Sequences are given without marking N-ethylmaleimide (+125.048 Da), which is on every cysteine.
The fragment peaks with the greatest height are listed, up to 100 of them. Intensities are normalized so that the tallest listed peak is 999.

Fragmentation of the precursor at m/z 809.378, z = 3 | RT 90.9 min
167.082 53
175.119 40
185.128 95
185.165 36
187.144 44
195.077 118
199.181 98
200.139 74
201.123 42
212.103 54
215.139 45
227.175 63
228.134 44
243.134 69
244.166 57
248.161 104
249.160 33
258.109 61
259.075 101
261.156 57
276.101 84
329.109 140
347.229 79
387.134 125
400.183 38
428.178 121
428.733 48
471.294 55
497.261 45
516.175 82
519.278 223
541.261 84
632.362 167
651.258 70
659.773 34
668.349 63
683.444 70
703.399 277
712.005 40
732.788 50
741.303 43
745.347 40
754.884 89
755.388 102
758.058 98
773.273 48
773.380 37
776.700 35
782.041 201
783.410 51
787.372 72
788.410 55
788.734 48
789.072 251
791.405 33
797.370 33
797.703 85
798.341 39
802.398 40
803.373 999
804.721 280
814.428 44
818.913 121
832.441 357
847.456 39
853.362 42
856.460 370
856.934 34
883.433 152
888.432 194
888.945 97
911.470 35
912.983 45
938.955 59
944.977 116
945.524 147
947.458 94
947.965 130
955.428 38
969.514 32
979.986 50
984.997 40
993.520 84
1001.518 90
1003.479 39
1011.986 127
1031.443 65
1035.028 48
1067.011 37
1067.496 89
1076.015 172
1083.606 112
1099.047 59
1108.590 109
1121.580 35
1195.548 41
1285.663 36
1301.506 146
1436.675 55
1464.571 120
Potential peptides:
- QM[Oxidation]QEQEQRDEYLEAIGDVTK 0.99
PTMs: oxidation on M2
Calculated mass: 2425.1067 Da
Share of listed intensity explained: 53%
Observed mass: 2425.112 Da
Order not fixed by the main ion series: Q1-M2, R8-E10, G16-D17, T19-K20
Matched peaks:
int. AI: 185.128
int. VT: 201.123
b2-CH4SO+: 212.103
int. LE-CO: 215.139
int. LE: 243.134
y2+: 248.161
int. QE: 258.109
b2-NH3+: 259.075
b2+: 276.101
y3+: 347.229
b3-NH3+: 387.134
b4-NH3+: 516.175
y5+: 519.278
y6+: 632.362
b10-NH3++: 651.258
b10++: 659.773
y7+: 703.399
b11-NH3++: 732.788
b11++: 741.303
y13++: 754.884
y13++ isotope: 755.388
b6-NH3+: 773.273
parent-H2O+++: 803.373
y8-H2O+: 814.428
y14++: 818.913
y8+: 832.441
b13-H2O++: 853.362
y15++: 883.433
y16-NH3++: 938.955
y9+: 945.524
y16++: 947.458
y16++ isotope: 947.965
y17-NH3++: 1003.479
y17++: 1011.986
b17-H2O++: 1031.443
y18-H2O++: 1067.011
y18-NH3++: 1067.496
y18++: 1076.015
y10+: 1108.590
b10-NH3+: 1301.506
b11-NH3+: 1464.571

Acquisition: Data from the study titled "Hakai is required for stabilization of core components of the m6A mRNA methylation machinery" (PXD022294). The sample was taken from Drosophila melanogaster. Proteolysis: trypsin. Mass spectrometer Q Exactive Plus, fragmentation HCD.